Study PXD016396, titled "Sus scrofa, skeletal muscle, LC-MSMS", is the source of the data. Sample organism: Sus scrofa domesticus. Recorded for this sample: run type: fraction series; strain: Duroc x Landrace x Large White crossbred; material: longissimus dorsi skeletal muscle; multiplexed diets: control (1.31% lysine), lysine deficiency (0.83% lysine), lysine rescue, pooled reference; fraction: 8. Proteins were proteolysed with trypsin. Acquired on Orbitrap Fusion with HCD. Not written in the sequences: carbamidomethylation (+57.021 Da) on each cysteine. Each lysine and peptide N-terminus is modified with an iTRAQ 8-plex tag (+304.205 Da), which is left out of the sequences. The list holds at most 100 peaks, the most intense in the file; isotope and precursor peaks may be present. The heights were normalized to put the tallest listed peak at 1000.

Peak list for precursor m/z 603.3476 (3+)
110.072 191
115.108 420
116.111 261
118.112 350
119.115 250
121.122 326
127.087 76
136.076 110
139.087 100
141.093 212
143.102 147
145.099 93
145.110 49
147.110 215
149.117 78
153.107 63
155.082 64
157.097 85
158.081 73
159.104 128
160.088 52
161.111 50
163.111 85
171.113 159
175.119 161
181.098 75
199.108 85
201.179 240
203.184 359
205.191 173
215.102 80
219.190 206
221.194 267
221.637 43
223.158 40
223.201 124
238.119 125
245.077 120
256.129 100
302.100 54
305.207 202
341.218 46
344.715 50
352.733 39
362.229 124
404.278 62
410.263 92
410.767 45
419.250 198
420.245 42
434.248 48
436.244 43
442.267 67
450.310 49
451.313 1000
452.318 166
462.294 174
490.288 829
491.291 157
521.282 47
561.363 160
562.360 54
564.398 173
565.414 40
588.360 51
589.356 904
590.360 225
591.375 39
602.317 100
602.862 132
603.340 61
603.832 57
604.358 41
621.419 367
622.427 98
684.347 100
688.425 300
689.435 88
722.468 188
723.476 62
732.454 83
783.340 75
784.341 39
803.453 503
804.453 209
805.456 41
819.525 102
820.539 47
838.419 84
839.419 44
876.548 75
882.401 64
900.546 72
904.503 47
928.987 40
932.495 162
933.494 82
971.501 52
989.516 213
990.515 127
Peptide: GGAVVDEGPTGIK
Probability: 0.99
PTMs: only the fixed ones
Elemental formula: C65[13C]14H134N20[15N]2O25
Calculated mass: 1807.0301 Da
Error: -5.0 ppm
Matched intensity: 64%
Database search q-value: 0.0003
Precursor neutral mass: 1807.021 Da
Residues whose order the peaks leave open: none
Peaks accounted for:
ion	m/z
y1	451.313
b4	589.356
b3	490.288
b6	803.453
tag reporter	115.108
y3	621.419
tag reporter	118.112
tag reporter	121.122
b5	688.425
tag reporter	116.111
tag reporter	119.115
b4 M+1	590.360
b8	989.516
b6 M+1	804.453
b2	419.250
y4	722.468
a3	462.294
y2	564.398
y1 M+1	452.318
b7	932.495
a4	561.363
internal-AV	171.113
b3 M+1	491.291
b8 M+1	990.515
internal-GPT-18	238.119
b1	362.229
internal-DE	245.077
y5	819.525
internal-GPT	256.129
y3 M+1	622.427
y5(2+)	410.263
internal-PT	199.108
b7 M+1	933.494
internal-VD	215.102
internal-GP-28	127.087
internal-PT-18	181.098
y6	876.548
internal-GP	155.082
y4 M+1	723.476
b8-18	971.501
a7	904.503
y5(2+) M+1	410.767
b6 M+2	805.456
y4-18(2+)	352.733